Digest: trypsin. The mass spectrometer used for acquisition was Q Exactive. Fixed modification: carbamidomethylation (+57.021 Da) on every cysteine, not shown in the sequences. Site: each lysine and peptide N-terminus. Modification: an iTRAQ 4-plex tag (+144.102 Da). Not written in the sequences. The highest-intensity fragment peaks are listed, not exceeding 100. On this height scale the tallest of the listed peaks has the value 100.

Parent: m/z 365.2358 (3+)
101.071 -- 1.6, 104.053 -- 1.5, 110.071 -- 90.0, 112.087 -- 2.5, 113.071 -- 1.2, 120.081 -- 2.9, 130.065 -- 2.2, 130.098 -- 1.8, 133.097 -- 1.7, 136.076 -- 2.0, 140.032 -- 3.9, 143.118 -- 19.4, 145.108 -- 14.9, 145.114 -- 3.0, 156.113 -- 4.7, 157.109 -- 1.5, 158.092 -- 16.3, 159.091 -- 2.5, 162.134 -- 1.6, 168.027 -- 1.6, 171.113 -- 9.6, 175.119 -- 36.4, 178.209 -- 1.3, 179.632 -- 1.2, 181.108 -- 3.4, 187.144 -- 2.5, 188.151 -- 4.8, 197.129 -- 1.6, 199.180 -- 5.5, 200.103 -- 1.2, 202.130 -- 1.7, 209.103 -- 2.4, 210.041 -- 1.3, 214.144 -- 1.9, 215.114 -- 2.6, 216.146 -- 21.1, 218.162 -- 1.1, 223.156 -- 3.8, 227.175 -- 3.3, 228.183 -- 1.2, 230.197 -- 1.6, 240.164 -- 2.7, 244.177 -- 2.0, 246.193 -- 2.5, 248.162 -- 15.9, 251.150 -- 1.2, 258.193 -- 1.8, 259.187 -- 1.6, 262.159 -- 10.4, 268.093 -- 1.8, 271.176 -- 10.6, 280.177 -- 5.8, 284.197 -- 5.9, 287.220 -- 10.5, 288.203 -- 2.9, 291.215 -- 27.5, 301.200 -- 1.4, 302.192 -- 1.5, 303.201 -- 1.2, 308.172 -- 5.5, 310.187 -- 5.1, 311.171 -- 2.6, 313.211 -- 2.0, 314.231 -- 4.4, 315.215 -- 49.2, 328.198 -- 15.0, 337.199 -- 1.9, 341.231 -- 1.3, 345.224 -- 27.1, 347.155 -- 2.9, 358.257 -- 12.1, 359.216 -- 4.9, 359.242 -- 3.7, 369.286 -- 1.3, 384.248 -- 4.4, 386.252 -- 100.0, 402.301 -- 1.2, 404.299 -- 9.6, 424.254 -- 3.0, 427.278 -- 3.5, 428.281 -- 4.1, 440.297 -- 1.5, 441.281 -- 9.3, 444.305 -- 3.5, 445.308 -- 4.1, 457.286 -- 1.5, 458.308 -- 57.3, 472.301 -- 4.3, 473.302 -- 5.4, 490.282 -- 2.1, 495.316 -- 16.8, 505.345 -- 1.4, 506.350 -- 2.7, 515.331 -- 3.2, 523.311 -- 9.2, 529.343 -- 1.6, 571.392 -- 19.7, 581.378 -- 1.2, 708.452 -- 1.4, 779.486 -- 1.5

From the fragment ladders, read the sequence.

Charge 3+ and m/z 365.2358 put the neutral mass of the precursor at 1092.686 Da.

y series, read from the C-terminus, beginning at water plus a proton (19.018):
y1 175.119: +156.101 = R
y2 288.203: +113.084 = L/I
y3 345.224: +57.021 = G
y4 458.308: +113.084 = L/I
y5 571.392: +113.084 = L/I
y6 708.452: +137.060 = H
y7 779.486: +71.034 = A
Final y -> MH+: 314.21 = perhaps A + V, or G + L/I, after taking off the terminal +144.10 (order unknown)

b ions, from the N-terminus, starting at a proton (1.007):
b1 216.146: +215.139 = A with the terminal +144.10
b2 315.215: +99.069 = V
b3 386.252: +71.037 = A
b4 523.311: +137.059 = H

Sequence matched: AVAHILGIR (theoretical mass 1092.689 Da). The mass differences alone cannot distinguish L from I.

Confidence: 99%
Fragment ions:
| m/z | ion |
|---|---|
| 175.119 | y1 |
| 288.203 | y2 |
| 345.224 | y3 |
| 458.308 | y4 |
| 571.392 | y5 |
| 708.452 | y6 |
| 779.486 | y7 |
| 216.146 | b1 |
| 315.215 | b2 |
| 386.252 | b3 |
| 523.311 | b4 |
| 262.159 | b4^2+ |
| 157.109 | y1-18 |
| 158.092 | y1-17 |
| 271.176 | y2-17 |
| 328.198 | y3-17 |
| 440.297 | y4-18 |
| 441.281 | y4-17 |
| 188.151 | a1 |
| 287.220 | a2 |
| 358.257 | a3 |
| 495.316 | a4 |
| 143.118 | int. VA-28 |
| 171.113 | int. VA |
| 181.108 | int. AH-28 |
| 199.180 | int. IL-28 |
| 209.103 | int. AH |
| 223.156 | int. HI-28 |
| 227.175 | int. IL |
| 251.150 | int. HI |
| 284.197 | int. ILG |
| 308.172 | int. VAH |
| 110.071 | immonium H |
| 112.087 | immonium R-17 |
| 145.108 | tag ion |